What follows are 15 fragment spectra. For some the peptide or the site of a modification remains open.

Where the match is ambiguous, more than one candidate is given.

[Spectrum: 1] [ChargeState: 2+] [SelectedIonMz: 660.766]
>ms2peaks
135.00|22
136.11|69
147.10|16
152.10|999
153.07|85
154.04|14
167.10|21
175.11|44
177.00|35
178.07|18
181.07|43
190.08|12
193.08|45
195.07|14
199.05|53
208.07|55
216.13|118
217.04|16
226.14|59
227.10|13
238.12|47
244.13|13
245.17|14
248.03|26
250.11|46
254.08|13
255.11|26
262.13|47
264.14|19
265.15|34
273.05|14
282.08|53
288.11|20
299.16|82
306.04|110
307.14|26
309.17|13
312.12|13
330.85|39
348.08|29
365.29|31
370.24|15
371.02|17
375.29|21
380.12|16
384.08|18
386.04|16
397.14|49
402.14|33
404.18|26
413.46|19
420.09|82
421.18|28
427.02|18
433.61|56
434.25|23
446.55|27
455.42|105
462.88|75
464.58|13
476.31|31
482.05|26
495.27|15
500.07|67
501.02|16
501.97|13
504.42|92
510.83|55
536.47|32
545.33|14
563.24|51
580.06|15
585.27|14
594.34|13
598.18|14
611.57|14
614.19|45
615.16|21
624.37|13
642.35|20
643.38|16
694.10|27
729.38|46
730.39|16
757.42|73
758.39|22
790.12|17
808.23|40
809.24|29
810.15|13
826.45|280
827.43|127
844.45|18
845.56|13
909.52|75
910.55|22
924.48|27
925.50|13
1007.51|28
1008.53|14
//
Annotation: {"175.11": "y1", "262.13": "y2", "375.29": "y3", "476.31": "y4", "827.43": "y7", "924.48": "y8", "216.13": "b2", "397.14": "b3", "729.38": "y7-H3PO4", "826.45": "y8-H3PO4", "1007.51": "y9-H3PO4", "504.42": "y9-H3PO4(2+)", "199.05": "b2-NH3", "299.16": "b3-H3PO4", "730.39": "y7-H3PO4 M+1", "925.50": "y8 M+1", "1008.53": "y9-H3PO4 M+1"}
Likeliest peptide: SQT[Phospho]PS[Phospho]PSTLSR
Certainty: 0.75
Lower-ranked matches: SQT[Phospho]PSPS[Phospho]TLSR (0.15)
The doubt is over which residue is modified.
Organism: Mus musculus
Measured neutral mass: 1319.517 Da

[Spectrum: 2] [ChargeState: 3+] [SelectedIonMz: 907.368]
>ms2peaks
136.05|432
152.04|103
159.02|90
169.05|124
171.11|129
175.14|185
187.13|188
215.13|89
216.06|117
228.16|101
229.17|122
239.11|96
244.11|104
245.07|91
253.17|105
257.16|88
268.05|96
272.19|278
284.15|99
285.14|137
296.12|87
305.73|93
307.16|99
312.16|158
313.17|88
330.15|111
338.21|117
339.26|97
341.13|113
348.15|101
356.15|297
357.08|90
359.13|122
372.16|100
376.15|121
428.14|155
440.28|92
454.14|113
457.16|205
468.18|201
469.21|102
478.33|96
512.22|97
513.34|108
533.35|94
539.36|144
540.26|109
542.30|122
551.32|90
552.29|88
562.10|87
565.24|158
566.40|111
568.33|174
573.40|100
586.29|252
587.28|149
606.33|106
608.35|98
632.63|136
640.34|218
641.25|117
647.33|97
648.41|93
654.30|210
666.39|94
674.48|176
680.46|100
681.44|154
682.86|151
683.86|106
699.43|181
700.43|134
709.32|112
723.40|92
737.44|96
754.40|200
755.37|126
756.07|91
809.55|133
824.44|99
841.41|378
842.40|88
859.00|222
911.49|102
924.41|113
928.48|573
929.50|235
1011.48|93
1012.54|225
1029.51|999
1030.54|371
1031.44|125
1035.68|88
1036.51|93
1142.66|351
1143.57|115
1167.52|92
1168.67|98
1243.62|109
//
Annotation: {"175.14": "y1", "376.15": "y3", "539.36": "y4", "640.34": "y5", "754.40": "y6", "841.41": "y7", "928.48": "y8", "1029.51": "y9", "1142.66": "y10", "1243.62": "y11", "356.15": "b3", "457.16": "b4", "229.17": "b4(2+)", "586.29": "b5", "699.43": "b6", "338.21": "b3-H2O", "568.33": "b5-H2O", "1011.48": "y17(2+) or y9-H2O", "136.05": "immonium Y", "357.08": "b3 M+1", "641.25": "y5 M+1", "755.37": "y6 M+1", "842.40": "y7 M+1", "929.50": "y8 M+1", "1030.54": "y9 M+1", "1143.57": "y10 M+1"}
Likeliest peptide: AFHTEIS[Phospho]SS[Phospho]ENNTLTSSNTYNSR
Certainty: 0.35
Lower-ranked matches: AFHTEIS[Phospho]S[Phospho]SENNTLTSSNTYNSR (0.30); AFHTEISS[Phospho]S[Phospho]ENNTLTSSNTYNSR (0.25)
The doubt is over which residue is modified.
Organism: Mus musculus
Measured neutral mass: 2719.082 Da

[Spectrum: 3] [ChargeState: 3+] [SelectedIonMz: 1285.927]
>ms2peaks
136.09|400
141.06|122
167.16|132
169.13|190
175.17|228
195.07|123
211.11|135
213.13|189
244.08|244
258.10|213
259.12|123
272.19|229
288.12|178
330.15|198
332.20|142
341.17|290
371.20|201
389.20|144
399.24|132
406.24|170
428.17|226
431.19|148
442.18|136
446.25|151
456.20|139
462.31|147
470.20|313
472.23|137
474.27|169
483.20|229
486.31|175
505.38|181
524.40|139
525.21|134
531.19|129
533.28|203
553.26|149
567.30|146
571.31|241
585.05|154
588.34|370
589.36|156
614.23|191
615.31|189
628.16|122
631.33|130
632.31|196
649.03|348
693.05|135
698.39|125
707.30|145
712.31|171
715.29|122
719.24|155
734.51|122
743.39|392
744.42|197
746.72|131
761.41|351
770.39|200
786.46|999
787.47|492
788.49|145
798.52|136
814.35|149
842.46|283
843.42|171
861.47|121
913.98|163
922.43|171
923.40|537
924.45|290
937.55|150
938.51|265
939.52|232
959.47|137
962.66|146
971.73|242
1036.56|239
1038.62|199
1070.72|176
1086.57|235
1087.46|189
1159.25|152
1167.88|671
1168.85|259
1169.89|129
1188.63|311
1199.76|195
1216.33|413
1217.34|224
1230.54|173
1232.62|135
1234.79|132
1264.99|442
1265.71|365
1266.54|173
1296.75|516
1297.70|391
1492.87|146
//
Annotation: {"175.17": "y1", "588.34": "y5", "786.46": "y7", "923.40": "y8", "1086.57": "y9", "1199.76": "y10", "1296.75": "y11", "649.03": "y11(2+)", "1492.87": "y13", "1070.72": "y18(2+)", "1167.88": "y20(2+)", "1216.33": "y21(2+)", "1264.99": "y22(2+)", "571.31": "y5-NH3", "141.06": "b2-H3PO4", "288.12": "b3-H3PO4", "531.19": "b6-H3PO4", "632.31": "b7-H3PO4", "712.31": "b7-H2O", "761.41": "b8-H3PO4", "1230.54": "b12-H3PO4", "211.11": "a2", "474.27": "b5-H3PO4 or y4-NH3", "136.09": "immonium Y", "589.36": "y5 M+1", "787.47": "y7 M+1", "924.45": "y8 M+1", "1087.46": "y9 M+1", "1297.70": "y11 M+1"}
Likeliest peptide: AS[Phospho]FGEGTEPDQEPPPPYQEQVPVPIYHPTPSQTR
Certainty: 0.65
Lower-ranked matches: ASFGEGT[Phospho]EPDQEPPPPYQEQVPVPIYHPTPSQTR (0.30)
The doubt is over which residue is modified.
Organism: Mus musculus
Measured neutral mass: 3854.759 Da

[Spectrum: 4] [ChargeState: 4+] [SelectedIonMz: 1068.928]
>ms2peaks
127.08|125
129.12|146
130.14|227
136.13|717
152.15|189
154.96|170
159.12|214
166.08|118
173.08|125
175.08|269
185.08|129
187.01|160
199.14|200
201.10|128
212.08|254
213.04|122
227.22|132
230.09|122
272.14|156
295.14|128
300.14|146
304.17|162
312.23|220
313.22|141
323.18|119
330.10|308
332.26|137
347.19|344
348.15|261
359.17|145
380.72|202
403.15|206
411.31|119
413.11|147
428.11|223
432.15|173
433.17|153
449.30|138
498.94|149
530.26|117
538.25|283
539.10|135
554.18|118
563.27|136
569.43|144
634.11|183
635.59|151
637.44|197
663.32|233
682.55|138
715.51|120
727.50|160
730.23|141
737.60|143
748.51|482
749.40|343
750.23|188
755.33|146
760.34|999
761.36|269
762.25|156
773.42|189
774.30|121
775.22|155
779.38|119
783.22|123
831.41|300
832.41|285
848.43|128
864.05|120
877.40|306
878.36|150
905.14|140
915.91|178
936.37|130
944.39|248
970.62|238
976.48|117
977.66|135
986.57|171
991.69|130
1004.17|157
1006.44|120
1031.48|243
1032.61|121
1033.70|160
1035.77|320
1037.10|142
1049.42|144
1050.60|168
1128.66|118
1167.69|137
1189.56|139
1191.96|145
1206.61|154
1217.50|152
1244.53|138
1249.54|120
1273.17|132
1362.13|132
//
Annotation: none made
Likeliest peptide: no reliable match
Measured neutral mass: 4271.683 Da

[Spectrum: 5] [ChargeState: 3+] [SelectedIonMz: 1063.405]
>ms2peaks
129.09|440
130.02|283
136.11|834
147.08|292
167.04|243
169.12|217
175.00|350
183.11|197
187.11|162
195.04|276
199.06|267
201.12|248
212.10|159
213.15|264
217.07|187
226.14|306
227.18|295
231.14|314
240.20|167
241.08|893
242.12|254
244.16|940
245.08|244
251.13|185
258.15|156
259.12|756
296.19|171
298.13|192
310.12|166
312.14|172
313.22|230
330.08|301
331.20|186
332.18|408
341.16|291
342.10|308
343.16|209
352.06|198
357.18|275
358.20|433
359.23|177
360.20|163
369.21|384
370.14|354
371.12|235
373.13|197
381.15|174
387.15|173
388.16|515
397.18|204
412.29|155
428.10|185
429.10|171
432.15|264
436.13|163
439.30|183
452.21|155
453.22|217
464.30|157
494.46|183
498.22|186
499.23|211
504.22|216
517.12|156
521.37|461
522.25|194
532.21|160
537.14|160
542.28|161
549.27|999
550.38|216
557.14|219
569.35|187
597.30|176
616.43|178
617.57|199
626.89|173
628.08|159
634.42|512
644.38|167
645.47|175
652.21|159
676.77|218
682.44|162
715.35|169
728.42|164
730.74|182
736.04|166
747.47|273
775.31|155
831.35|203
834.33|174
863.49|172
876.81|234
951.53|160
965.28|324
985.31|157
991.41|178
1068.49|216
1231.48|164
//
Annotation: none made
Likeliest peptide: unassigned
Measured neutral mass: 3187.193 Da

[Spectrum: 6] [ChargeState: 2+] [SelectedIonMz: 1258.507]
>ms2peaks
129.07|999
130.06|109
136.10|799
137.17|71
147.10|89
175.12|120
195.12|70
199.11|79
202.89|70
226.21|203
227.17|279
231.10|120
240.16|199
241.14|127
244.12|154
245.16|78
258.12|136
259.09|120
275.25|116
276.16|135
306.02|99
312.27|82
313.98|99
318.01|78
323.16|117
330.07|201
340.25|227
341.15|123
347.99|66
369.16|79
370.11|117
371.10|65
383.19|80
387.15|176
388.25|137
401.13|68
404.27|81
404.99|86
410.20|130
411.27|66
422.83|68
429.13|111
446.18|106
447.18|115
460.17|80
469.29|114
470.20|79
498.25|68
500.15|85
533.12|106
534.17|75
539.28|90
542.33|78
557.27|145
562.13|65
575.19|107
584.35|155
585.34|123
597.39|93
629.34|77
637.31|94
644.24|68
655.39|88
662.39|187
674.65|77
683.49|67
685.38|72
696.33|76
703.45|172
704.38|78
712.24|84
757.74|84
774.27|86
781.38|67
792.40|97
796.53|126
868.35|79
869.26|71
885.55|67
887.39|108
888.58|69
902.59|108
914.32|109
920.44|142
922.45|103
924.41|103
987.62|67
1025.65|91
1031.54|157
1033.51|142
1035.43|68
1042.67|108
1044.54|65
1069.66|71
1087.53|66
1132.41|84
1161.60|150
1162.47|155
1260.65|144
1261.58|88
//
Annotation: {"147.10": "y1", "275.25": "y2", "404.27": "y3", "533.12": "y4", "662.39": "y5", "920.44": "y7", "1035.43": "y8", "447.18": "b4", "575.19": "b5", "914.32": "b8", "129.07": "y1-H2O", "258.12": "y2-NH3", "387.15": "y3-NH3", "774.27": "y6-NH3", "1161.60": "y10-H3PO4", "1260.65": "y11-H3PO4", "199.11": "b2-H2O", "313.98": "b3-H2O", "429.13": "b4-H2O", "557.27": "b5-H2O", "655.39": "b6-NH3", "1261.58": "y11-H3PO4 M+1"}
Likeliest peptide: ESDDKPEIEDVGS[Phospho]DEEEEEKK
Certainty: 0.90
Measured neutral mass: 2514.999 Da

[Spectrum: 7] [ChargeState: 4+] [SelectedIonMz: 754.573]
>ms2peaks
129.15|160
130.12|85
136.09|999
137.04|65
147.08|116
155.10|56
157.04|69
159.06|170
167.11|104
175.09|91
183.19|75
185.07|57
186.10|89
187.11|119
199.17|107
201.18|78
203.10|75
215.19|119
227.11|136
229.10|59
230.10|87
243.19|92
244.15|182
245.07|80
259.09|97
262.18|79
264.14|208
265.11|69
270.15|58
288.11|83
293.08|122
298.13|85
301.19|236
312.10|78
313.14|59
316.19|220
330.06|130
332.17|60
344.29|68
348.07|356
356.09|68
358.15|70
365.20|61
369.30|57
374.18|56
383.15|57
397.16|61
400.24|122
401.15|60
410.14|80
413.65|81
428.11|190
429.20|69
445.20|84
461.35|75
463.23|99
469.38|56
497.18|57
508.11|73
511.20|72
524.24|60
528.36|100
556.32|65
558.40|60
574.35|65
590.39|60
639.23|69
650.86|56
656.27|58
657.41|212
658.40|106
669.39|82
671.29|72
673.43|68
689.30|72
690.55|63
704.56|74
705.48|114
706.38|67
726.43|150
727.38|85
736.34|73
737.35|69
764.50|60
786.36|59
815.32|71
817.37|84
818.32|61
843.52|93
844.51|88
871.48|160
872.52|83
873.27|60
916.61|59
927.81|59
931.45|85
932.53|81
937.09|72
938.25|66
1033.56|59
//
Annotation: none made
Likeliest peptide: unidentified
Measured neutral mass: 3014.263 Da

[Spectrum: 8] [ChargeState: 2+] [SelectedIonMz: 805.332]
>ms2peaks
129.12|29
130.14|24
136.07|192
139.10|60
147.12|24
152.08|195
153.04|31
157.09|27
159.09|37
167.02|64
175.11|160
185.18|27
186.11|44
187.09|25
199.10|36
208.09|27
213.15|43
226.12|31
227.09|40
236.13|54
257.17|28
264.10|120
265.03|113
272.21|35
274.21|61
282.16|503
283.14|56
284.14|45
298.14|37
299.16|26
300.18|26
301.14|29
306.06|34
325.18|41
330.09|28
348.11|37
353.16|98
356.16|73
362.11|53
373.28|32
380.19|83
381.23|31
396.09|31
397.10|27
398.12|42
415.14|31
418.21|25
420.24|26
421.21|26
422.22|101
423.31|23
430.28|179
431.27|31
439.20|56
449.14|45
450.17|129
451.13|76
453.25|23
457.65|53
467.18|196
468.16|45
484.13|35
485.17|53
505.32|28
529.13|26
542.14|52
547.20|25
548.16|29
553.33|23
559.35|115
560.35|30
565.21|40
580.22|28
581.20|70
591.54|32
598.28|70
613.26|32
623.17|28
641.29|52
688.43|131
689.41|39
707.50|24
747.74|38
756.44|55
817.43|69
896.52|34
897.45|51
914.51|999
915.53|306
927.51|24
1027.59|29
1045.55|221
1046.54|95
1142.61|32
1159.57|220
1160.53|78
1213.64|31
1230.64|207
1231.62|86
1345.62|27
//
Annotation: {"175.11": "y1", "274.21": "y2", "373.28": "y3", "430.28": "y4", "559.35": "y5", "688.43": "y6", "817.43": "y7", "914.51": "y8", "1045.55": "y9", "1159.57": "y10", "1230.64": "y11", "1345.62": "y12", "380.19": "b3", "565.21": "b5", "157.09": "y1-H2O", "257.17": "y2-NH3", "896.52": "y8-H2O", "897.45": "y8-NH3", "1027.59": "y9-H2O", "1142.61": "y10-NH3", "1213.64": "y11-NH3", "167.02": "b2-H3PO4", "282.16": "b3-H3PO4", "362.11": "b3-H2O", "353.16": "b4-H3PO4", "467.18": "b5-H3PO4", "547.20": "b5-H2O", "548.16": "b5-NH3", "598.28": "b6-H3PO4", "381.23": "b3 M+1", "431.27": "y4 M+1", "468.16": "b5-H3PO4 M+1", "560.35": "y5 M+1", "689.41": "y6 M+1", "915.53": "y8 M+1", "1046.54": "y9 M+1", "1160.53": "y10 M+1", "1231.62": "y11 M+1"}
Likeliest peptide: S[Phospho]PDANMPEEEGVVR
Certainty: 0.99
Organism: Mus musculus
Measured neutral mass: 1608.649 Da

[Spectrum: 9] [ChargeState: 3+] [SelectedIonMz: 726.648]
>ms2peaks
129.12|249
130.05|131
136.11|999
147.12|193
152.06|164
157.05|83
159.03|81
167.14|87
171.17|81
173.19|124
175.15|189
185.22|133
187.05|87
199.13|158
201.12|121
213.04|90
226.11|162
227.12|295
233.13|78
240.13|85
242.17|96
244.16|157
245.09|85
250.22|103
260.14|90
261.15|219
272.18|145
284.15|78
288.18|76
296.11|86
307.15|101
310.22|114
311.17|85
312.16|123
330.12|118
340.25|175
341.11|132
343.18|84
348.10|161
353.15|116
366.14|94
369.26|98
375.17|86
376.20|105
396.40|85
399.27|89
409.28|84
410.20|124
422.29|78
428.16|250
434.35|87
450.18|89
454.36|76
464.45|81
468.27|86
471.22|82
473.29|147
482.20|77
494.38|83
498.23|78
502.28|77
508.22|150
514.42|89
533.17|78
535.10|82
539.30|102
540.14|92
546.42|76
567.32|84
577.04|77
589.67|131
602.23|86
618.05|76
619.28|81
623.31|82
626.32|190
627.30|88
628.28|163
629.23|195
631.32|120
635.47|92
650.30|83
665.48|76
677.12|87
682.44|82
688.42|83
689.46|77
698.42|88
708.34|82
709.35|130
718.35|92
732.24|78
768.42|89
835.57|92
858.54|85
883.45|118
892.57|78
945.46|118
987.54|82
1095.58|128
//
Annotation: {"147.12": "y1", "261.15": "y2", "376.20": "y3", "539.30": "y4", "626.32": "y5", "883.45": "y8", "1095.58": "y10", "159.03": "b2", "260.14": "b3", "677.12": "b13(2+)", "129.12": "y1-H2O", "242.17": "b3-H2O", "468.27": "b5-H2O", "533.17": "b10-H2O(2+)", "136.11": "immonium Y", "627.30": "y5 M+1"}
Likeliest peptide: ASTPEIMATT[Phospho]PDGTVSYDNK
Certainty: 0.85
Lower-ranked matches: ASTPEIMAT[Phospho]TPDGTVSYDNK (0.05)
The doubt is over which residue is modified.
Organism: Mus musculus
Measured neutral mass: 2176.922 Da

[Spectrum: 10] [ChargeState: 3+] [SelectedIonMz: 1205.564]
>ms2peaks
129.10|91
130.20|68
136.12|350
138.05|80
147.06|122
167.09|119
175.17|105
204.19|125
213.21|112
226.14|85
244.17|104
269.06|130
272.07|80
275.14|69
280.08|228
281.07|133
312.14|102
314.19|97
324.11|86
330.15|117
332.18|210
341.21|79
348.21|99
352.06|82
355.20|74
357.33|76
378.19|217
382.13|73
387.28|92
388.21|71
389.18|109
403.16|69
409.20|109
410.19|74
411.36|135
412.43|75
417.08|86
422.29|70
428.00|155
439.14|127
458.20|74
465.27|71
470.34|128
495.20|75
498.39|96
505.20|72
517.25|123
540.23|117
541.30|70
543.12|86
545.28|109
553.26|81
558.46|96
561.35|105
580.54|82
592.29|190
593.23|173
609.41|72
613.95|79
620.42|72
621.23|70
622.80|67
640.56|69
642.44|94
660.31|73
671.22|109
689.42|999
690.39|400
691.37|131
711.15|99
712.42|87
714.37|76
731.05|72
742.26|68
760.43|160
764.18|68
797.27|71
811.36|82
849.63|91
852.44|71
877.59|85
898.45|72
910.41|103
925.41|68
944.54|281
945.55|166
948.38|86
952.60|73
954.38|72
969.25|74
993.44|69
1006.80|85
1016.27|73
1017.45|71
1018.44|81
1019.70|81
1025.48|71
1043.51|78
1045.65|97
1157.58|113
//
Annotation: none made
Likeliest peptide: unassigned
Measured neutral mass: 3613.670 Da

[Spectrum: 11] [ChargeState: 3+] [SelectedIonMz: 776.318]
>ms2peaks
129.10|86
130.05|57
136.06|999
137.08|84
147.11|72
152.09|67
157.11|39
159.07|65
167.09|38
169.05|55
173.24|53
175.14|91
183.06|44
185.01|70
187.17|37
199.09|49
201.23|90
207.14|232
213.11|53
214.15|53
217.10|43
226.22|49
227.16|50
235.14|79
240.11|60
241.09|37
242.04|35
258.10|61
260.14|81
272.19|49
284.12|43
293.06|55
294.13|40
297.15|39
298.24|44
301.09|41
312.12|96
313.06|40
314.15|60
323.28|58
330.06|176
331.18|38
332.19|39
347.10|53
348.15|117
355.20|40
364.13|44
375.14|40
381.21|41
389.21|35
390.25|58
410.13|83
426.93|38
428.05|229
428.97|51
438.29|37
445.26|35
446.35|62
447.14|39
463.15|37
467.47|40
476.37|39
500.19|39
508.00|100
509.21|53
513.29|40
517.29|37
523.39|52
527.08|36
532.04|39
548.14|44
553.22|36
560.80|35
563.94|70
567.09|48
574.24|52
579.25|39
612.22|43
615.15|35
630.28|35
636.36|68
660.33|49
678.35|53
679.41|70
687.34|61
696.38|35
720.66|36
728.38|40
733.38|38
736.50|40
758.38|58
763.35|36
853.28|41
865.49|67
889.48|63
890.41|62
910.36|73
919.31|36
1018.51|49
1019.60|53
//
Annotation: {"147.11": "y1", "260.14": "y2", "446.35": "y4", "574.24": "y5", "687.34": "y6", "889.48": "y8", "1018.51": "y9", "235.14": "b2", "364.13": "b3", "129.10": "y1-H2O", "217.10": "b2-H2O", "207.14": "a2"}
Likeliest peptide: SFEQPS[Phospho]SEAS[Phospho]VEDSIQADLK
Certainty: 0.55
Lower-ranked matches: SFEQPSS[Phospho]EAS[Phospho]VEDSIQADLK (0.30); SFEQPS[Phospho]S[Phospho]EASVEDSIQADLK (0.10)
The doubt is over which residue is modified.
Organism: Mus musculus
Measured neutral mass: 2325.932 Da

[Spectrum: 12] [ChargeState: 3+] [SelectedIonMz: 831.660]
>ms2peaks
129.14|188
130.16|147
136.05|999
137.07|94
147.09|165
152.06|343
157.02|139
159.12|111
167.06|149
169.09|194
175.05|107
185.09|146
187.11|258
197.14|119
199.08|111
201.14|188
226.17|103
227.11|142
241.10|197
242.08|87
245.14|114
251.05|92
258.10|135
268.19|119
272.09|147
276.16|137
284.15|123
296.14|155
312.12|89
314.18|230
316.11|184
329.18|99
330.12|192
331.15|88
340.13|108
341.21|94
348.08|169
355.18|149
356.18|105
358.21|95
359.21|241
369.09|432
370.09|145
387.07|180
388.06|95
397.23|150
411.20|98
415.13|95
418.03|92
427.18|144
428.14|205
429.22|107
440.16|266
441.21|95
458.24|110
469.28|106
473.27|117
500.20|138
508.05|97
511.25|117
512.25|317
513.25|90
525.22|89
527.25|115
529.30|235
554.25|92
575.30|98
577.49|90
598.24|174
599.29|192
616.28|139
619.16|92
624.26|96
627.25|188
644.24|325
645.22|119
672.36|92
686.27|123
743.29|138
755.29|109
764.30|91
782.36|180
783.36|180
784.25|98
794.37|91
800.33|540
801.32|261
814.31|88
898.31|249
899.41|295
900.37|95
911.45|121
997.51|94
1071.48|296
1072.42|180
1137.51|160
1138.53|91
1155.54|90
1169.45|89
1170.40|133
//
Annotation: {"147.09": "y1", "276.16": "y2", "387.07": "b3", "458.24": "b4", "529.30": "b5", "616.28": "b6", "129.14": "y1-H2O", "575.30": "y5-H3PO4", "898.31": "y8-H3PO4", "241.10": "b2-H2O", "369.09": "b3-H2O", "440.16": "b4-H2O", "511.25": "b5-H2O", "512.25": "b5-NH3", "598.24": "b6-H2O", "794.37": "b8-H2O", "359.21": "a3", "370.09": "b3-H2O M+1", "441.21": "b4-H2O M+1", "513.25": "b5-NH3 M+1"}
Likeliest peptide: EEQAASPVAEDVGDVGVS[Phospho]S[Phospho]DDEK
Certainty: 0.85
Organism: Mus musculus
Measured neutral mass: 2491.958 Da

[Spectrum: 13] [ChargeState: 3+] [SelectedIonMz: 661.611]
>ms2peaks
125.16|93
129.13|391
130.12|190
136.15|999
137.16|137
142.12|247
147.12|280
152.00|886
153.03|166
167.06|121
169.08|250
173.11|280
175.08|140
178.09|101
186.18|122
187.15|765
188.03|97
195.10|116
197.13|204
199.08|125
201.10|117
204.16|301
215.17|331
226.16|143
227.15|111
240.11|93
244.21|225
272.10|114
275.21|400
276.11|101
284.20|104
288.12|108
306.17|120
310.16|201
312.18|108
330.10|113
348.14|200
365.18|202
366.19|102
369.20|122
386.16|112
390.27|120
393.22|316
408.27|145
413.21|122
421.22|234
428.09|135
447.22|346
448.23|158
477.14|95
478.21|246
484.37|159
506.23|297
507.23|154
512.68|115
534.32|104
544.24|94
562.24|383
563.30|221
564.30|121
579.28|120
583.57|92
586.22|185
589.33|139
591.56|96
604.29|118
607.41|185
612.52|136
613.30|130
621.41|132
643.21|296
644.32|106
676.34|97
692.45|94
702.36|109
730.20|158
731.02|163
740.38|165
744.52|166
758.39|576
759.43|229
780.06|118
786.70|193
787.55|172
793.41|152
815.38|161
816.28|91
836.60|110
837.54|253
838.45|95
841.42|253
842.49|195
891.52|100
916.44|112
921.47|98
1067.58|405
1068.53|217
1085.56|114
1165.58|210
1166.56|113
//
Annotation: {"147.12": "y1", "204.16": "y2", "275.21": "y3", "390.27": "y4", "447.22": "y5", "562.24": "y6", "758.39": "y8", "1165.58": "y11", "215.17": "b2", "129.13": "y1-H2O", "186.18": "y2-H2O", "544.24": "y6-H2O", "740.38": "y8-H2O", "197.13": "b2-H2O", "187.15": "a2", "841.42": "b16-H3PO4(2+) or y9-H3PO4", "759.43": "y8 M+1", "1166.56": "y11 M+1"}
Likeliest peptide: LTLS[Phospho]EGHPET[Phospho]PVDGDAGK
Certainty: 0.70
Lower-ranked matches: LT[Phospho]LSEGHPET[Phospho]PVDGDAGK (0.25)
The doubt is over which residue is modified.
Organism: Mus musculus
Measured neutral mass: 1981.811 Da

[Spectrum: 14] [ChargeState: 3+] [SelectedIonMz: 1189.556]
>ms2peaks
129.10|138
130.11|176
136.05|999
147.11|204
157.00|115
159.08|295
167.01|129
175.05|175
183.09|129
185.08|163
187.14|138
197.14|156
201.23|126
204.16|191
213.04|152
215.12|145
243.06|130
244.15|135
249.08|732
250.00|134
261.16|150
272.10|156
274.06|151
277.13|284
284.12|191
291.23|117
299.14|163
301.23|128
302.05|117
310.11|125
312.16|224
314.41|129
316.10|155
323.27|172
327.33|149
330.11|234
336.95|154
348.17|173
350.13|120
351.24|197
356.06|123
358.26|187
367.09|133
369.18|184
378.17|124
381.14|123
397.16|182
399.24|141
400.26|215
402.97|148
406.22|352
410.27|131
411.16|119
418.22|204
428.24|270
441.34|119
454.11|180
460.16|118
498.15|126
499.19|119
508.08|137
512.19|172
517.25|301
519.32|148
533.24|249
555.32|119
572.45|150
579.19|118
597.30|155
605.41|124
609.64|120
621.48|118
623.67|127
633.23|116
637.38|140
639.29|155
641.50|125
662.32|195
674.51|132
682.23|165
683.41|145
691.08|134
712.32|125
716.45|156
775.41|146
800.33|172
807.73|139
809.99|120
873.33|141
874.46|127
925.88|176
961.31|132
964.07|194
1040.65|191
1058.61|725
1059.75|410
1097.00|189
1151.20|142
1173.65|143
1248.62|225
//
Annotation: none made
Likeliest peptide: not identified
Measured neutral mass: 3565.646 Da

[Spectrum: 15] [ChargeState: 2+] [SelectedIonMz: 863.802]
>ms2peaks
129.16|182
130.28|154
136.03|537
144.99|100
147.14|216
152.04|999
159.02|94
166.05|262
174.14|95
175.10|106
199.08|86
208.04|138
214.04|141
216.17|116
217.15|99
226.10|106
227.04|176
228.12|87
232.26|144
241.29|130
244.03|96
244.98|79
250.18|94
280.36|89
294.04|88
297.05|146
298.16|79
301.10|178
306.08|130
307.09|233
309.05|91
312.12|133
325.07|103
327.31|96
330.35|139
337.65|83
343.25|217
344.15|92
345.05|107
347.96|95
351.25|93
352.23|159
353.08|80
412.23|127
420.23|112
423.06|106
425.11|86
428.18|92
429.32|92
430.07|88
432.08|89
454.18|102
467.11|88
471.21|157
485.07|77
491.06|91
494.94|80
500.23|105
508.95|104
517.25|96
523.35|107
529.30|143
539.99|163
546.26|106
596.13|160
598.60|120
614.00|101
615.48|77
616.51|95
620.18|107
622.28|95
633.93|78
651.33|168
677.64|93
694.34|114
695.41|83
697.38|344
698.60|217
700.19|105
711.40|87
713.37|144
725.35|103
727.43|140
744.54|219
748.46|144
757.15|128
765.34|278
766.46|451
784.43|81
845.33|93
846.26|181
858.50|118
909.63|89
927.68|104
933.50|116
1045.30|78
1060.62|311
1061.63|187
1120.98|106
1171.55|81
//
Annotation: {"175.10": "y1", "232.26": "y2", "713.37": "y6", "144.99": "b2", "312.12": "b3", "301.10": "y3-H3PO4", "615.48": "y6-H3PO4", "858.50": "y8-H3PO4", "1060.62": "y10-H3PO4", "294.04": "b3-H2O", "343.25": "b4-H3PO4", "423.06": "b4-H2O", "471.21": "b5-H3PO4", "214.04": "b3-H3PO4 or y2-H2O", "1061.63": "y10-H3PO4 M+1"}
Likeliest peptide: SGS[Phospho]EQSDNESVQS[Phospho]GR
Certainty: 0.55
Lower-ranked matches: SGS[Phospho]EQSDNES[Phospho]VQSGR (0.20); S[Phospho]GSEQSDNESVQS[Phospho]GR (0.15); S[Phospho]GSEQSDNES[Phospho]VQSGR (0.05)
The doubt is over which residue is modified.
Organism: Mus musculus
Measured neutral mass: 1725.589 Da

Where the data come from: Species sampled: Mus musculus. Spectra from Orbitrap Fusion Lumos. Fragment masses are of low resolution, good to about 0.5 m/z.